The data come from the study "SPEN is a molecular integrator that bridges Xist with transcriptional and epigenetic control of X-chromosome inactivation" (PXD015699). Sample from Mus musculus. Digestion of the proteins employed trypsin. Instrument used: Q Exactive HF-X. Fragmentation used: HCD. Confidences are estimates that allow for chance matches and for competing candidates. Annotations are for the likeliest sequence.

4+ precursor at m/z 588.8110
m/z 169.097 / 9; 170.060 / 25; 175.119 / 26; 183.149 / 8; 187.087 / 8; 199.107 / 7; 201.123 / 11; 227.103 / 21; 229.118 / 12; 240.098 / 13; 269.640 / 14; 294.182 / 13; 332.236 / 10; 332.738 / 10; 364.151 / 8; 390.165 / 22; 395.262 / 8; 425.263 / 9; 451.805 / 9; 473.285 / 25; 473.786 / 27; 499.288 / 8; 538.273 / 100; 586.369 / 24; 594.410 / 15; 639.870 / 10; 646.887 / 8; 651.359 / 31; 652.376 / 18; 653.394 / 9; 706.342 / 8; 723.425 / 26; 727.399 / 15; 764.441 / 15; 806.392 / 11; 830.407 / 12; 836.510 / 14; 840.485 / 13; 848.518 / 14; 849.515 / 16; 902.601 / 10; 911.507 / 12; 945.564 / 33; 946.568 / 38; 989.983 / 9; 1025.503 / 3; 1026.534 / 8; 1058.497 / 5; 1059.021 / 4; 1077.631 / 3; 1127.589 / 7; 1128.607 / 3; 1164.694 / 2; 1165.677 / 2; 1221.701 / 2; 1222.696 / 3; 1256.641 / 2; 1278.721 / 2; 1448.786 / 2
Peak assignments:
* 175.119 = y_1
* 201.123 = a_2
* 229.118 = b_2
* 269.640 = y_4++
* 364.151 = int TDF
* 538.273 = y_4
* 651.359 = y_5
* 727.399 = b_7
* 764.441 = y_6
* 840.485 = b_8
* 911.507 = y_7
* 1026.534 = y_8
* 1127.589 = y_9
Peptide: LDLKAEGLEQQTDFLLPHER [secure, 99%]
Mods: none
Calculated monoisotopic mass: 2351.2121 Da
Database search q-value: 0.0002
Source protein: Zinc finger protein 318 (Znf318, Q99PP2)
Species: Mus musculus